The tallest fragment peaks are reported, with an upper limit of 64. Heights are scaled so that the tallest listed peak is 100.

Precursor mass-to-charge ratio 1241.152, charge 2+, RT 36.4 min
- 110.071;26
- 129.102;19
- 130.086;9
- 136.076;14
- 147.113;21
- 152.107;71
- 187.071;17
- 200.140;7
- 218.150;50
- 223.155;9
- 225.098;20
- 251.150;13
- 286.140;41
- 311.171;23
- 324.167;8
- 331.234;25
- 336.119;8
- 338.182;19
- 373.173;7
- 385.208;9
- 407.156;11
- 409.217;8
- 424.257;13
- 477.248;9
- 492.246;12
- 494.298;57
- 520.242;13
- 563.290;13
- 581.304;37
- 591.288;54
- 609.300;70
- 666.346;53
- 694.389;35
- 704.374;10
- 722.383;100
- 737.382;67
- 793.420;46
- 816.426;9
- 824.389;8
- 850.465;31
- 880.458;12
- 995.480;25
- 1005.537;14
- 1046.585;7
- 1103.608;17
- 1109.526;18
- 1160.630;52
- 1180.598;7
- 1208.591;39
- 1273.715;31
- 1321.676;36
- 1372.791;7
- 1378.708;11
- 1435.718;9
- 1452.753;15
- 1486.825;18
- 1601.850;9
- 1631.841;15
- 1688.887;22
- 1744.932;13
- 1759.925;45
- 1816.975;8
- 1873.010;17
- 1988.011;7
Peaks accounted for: 147.113 is y1 +K, 218.150 is y2 +A, 331.234 is y3 +I, 494.298 is y4 +Y, 666.346 is y6 +GD, 737.382 is y7 +A, 850.465 is y8 +I, 1046.585 is y9 +K[Crotonyl], 1103.608 is y10 +G, 1160.630 is y11 +G, 1273.715 is y12 +L, 1372.791 is y13 +V, 1486.825 is y14 +N, 1601.850 is y15 +D, 1688.887 is y16 +S, 1759.925 is y17 +A, 1005.537 is y19(2+) +HI, 187.071 is b2 +GE, 286.140 is b3 +V, 385.208 is b4 +V, 609.300 is b6 +SH, 722.383 is b7 +I, 793.420 is b8 +A, 880.458 is b9 +S, 995.480 is b10 +D, 1109.526 is b11 +N, 1208.591 is b12 +V, 1321.676 is b13 +L, 1378.708 is b14 +G, 1435.718 is b15 +G, 1631.841 is b16 +K[Crotonyl], 816.426 is b16(2+), 1744.932 is b17 +I, 1988.011 is b20 +AGD, 129.102 is y1-H2O, 130.086 is y1-NH3, 200.140 is y2-H2O, 591.288 is b6-H2O, 704.374 is b7-H2O, 581.304 is a6, 694.389 is a7, 1180.598 is a12, 223.155 is HI-CO internal, 225.098 is SH internal, 251.150 is HI internal, 311.171 is GGK[Crotonyl] internal, 324.167 is VSH internal, 336.119 is GDY internal, 338.182 is SHI internal, 407.156 is AGDY internal, 409.217 is SHIA internal, 424.257 is LGGK[Crotonyl] internal, 110.071 is imm(H), 136.076 is imm(Y)
Proposed peptide: GEVVSHIASDNVLGGK[Crotonyl]IAGDYIAK
Confidence: 0.99
Share of listed intensity explained: 89% | Backbone bonds with an ion: 21 of 23 | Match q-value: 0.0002 | Observed mass: 2480.289 Da | Order taken from the database: G1-E2, G19-D20

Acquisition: The biological material was derived from Escherichia coli. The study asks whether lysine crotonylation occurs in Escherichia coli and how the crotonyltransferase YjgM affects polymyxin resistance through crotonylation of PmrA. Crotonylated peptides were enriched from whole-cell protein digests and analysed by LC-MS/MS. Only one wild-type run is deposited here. Sample details: material: whole-cell protein; genotype: wild type; extract: crotonyl-lysine peptide enrichment. The proteins were cleaved with trypsin. Spectra were recorded on Q Exactive using HCD fragmentation.